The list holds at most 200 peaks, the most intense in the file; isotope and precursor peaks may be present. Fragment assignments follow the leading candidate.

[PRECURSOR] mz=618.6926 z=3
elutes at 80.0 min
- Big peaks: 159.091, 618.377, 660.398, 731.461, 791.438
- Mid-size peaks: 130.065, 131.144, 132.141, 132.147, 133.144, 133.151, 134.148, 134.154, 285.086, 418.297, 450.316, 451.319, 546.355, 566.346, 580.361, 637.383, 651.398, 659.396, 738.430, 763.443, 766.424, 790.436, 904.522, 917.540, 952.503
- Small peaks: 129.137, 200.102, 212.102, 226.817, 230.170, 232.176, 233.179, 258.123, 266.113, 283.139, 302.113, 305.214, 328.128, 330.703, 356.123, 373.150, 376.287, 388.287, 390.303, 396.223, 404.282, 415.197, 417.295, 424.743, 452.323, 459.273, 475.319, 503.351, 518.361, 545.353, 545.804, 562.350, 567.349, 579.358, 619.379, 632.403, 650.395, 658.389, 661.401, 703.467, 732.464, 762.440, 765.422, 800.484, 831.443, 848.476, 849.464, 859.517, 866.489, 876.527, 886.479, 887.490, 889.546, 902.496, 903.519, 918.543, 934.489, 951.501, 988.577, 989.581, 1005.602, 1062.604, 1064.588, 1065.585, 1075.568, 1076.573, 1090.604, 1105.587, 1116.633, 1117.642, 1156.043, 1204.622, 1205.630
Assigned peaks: 451.319 y1; 566.346 y2; 637.383 y3; 738.430 y4; 866.489 y5; 404.282 b1; 503.351 b2; 731.461 b4; 917.540 b5; 988.577 b6; 1116.633 b7; 848.476 y5-H2O; 849.464 y5-NH3; 424.743 y5-H2O 2+; 1105.587 y7-H2O; 376.287 a1; 703.467 a4; 889.546 a5; 415.197 internal DIW; 159.091 immonium W; 305.214 cleaved tag; 129.137 reporter; 131.144 reporter; 132.141 reporter; 132.147 reporter; 133.144 reporter; 133.151 reporter; 134.148 reporter; 134.154 reporter; 452.323 y1 isotope; 567.349 y2 isotope; 732.464 b4 isotope; 918.543 b5 isotope; 989.581 b6 isotope; 1117.642 b7 isotope
Plausible peptides:
1. (tmtpro)-VVDIWAQTADK(tmtpro) 0.99
Chemical formula: C72[13C]14H138N16[15N]4O24
Theoretical neutral mass: 1853.0544 Da
Intensity explained: 39%
From protein: DNA-directed RNA polymerase subunit beta' (rpoC, Q6MJ10)
Residues: 669-679
Species: Bdellovibrio bacteriovorus
Observed mass: 1853.056 Da
Residues the ladder does not order: D3-I4
Apparently also in the isolation window: (tmtpro)-IGANMIWDAEK(tmtpro) (3+, m/z 619.35): 475.319 b2; 546.355 b3; 580.361 y2; 651.398 y3; 660.398 b4; 766.424 y4; 791.438 b5; 904.522 b6; 952.503 y5; 1065.585 y6; 1090.604 b7; 1205.630 b8

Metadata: The sample was sourced from Bdellovibrio bacteriovorus HD100. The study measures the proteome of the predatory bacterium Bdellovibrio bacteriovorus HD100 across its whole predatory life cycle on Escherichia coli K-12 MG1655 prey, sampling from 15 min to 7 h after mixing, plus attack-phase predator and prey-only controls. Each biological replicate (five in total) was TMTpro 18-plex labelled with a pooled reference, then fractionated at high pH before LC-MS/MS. Experimental condition: strain: HD100 and K-12 MG1655; material: cell pellet; genotype: wild type; medium: Ca/HEPES buffer. The proteins were cleaved with trypsin. Instrument used: Orbitrap Fusion Lumos.